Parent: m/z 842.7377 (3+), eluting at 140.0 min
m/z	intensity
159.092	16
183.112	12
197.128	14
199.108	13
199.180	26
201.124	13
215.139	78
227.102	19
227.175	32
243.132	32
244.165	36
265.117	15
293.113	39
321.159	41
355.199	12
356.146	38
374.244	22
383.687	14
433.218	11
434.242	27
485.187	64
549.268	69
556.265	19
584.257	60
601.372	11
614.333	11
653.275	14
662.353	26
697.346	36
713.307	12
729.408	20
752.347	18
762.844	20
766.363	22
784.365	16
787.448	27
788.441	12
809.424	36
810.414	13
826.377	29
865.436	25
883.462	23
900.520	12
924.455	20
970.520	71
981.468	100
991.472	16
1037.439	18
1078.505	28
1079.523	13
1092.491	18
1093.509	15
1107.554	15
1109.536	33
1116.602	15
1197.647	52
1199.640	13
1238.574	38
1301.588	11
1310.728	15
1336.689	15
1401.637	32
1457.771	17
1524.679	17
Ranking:
- EIPEEEVISVYEQGDFIDLC[+71.0371]K (prob. 75%)
Labelled peaks: 215.139 [a2], 243.132 [b2], 321.159 [y2], 356.146 [int. PEE], 434.242 [y3], 485.187 [int. PEEE], 549.268 [y4], 584.257 [int. PEEEV], 662.353 [y5], 809.424 [y6], 826.377 [b7], 924.455 [y7], 981.468 [y8], 1092.491 [y9-NH3], 1107.554 [b10-H2O], 1109.536 [y9], 1238.574 [y10], 1401.637 [y11]

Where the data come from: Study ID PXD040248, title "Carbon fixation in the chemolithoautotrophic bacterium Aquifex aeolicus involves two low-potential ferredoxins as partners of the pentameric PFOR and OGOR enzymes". organism=Aquifex aeolicus. The digest was prepared with trypsin. Setup: Q Exactive, HCD.